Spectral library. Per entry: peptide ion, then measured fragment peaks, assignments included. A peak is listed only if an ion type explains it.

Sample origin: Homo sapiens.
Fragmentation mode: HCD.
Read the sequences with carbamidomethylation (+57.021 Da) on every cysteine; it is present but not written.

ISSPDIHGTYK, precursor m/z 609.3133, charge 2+
    110.072:0.131 immonium H
    129.103:0.515 y1-H2O
    130.086:0.321 y1-NH3
    136.076:0.941 immonium Y
    147.113:0.428 y1
    173.129:0.473 a2
    183.114:0.605 b2-H2O
    201.124:0.342 b2
    213.088:0.560 internal PD
    251.151:0.157 internal IH
    270.146:0.353 b3-H2O
    282.109:0.343 internal SPD-H2O
    300.118:0.152 internal SPD
    310.176:0.264 y2
    450.237:0.342 y4-H2O
    456.733:0.143 y8-H2O^2
    465.742:0.606 y8^2
    468.245:0.756 y4
    509.255:0.322 y9^2
    587.296:0.370 y5-H2O
    605.306:0.792 y5
    718.393:1.000 y6
    833.417:0.347 y7
    930.470:0.898 y8
    1017.505:0.280 y9
    1104.537:0.519 y10
Reliability: 99%